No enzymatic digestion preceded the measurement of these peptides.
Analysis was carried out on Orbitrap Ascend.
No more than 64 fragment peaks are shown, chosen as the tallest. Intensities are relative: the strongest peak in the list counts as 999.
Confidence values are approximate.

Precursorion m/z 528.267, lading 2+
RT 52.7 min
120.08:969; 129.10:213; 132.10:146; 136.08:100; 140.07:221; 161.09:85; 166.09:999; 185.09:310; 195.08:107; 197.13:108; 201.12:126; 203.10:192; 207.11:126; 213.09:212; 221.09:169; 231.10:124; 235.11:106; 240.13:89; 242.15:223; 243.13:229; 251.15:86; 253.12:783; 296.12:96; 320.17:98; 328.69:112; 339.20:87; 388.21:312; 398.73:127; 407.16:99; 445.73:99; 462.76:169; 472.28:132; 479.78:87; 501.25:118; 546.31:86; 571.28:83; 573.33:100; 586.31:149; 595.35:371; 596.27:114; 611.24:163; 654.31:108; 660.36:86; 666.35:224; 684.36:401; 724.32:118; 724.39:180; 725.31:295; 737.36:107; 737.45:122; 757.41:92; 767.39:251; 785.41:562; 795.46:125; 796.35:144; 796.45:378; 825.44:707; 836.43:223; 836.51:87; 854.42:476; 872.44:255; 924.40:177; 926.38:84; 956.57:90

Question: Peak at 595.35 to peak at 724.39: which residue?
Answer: The residue matching the gap of 129.04 is glutamate (E), residue mass 129.04.

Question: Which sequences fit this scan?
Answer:
1) ETTEKITSF (prob. 99%)

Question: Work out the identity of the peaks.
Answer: y1 166.09 | imm F 120.08 | y2 253.12 | y7 825.44 | b7-H2O 785.41 | b6-H2O 684.36 | y5 595.35 | b8-H2O 872.44 | b2-H2O 213.09 | a2 203.10 | y6 724.39 | int(TEKI) 472.28 | b2 231.10 | y2-H2O 235.11 | b5-H2O 571.28